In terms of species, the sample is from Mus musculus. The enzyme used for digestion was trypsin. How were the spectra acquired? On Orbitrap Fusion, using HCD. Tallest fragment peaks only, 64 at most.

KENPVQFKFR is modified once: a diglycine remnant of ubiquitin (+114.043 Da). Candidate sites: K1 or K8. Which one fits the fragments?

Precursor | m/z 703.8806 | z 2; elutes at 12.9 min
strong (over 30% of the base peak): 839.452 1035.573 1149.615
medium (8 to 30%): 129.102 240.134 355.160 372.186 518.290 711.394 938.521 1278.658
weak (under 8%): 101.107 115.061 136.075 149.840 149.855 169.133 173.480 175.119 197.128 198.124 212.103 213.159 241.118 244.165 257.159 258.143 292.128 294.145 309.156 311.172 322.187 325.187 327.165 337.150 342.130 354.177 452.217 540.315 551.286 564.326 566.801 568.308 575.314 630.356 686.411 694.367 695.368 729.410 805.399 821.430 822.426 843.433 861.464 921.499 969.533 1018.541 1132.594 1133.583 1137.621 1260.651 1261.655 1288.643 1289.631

Putting the modification on K8 matches y5 at 839.452, y8 at 1149.615 and y9 at 1278.658; putting it on K1 does not. Site = K8; peptide = KENPVQFK(gg)FR.

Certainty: very high, 99%
Ion assignments:
  101.107 a1
  169.133 int. PV-CO
  175.119 y1
  197.128 int. PV
  212.103 int. NP
  240.134 b2-H2O
  241.118 b2-NH3
  258.143 b2
  311.172 int. NPV
  322.187 y2
  325.187 int. PVQ
  354.177 b3-H2O
  355.160 b3-NH3
  372.186 b3
  452.217 b4-NH3
  518.290 y7^2
  540.315 a5
  551.286 b5-NH3
  564.326 y3
  566.801 y8-NH3^2
  568.308 b5
  575.314 y8^2
  694.367 y4-NH3
  695.368 p-NH3^2
  711.394 y4
  822.426 y5-NH3
  839.452 y5
  843.433 b7
  861.464 int. PVQFK(gg)F
  921.499 y6-NH3
  938.521 y6
  1018.541 y7-NH3
  1035.573 y7
  1132.594 y8-NH3
  1149.615 y8
  1260.651 y9-H2O
  1278.658 y9